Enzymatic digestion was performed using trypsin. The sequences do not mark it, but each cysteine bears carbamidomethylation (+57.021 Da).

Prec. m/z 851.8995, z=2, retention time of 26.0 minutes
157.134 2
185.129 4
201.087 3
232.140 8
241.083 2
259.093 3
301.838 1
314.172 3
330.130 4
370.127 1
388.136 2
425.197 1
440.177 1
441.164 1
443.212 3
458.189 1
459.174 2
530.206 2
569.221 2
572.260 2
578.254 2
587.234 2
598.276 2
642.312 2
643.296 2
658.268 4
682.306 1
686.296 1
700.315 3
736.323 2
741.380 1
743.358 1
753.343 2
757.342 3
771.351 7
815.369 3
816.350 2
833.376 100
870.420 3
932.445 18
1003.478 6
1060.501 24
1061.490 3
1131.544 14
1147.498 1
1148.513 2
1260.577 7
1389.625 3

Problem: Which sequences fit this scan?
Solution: LAEEEAGAVPGTSSGDGR (confident, 99%)

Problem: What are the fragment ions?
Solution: 157.134 a2, 185.129 b2, 201.087 AE internal, 232.140 y2, 241.083 EE-H2O internal, 259.093 EE internal, 314.172 b3, 330.130 AEE internal, 370.127 EEE-H2O internal, 388.136 EEE internal, 443.212 b4, 459.174 AEEE internal, 572.260 b5, 578.254 y6, 643.296 b6, 682.306 b7-H2O, 700.315 b7, 736.323 y8, 743.358 a8, 753.343 b8-H2O, 771.351 b8, 815.369 y9-H2O, 816.350 y9-NH3, 833.376 y9, 870.420 b9, 932.445 y10, 1003.478 y11, 1060.501 y12, 1131.544 y13, 1260.577 y14, 1389.625 y15

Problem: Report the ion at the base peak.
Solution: m/z 833.376 is labelled y9, which refers to the last 9 residues (PGTSSGDGR), charge 1+.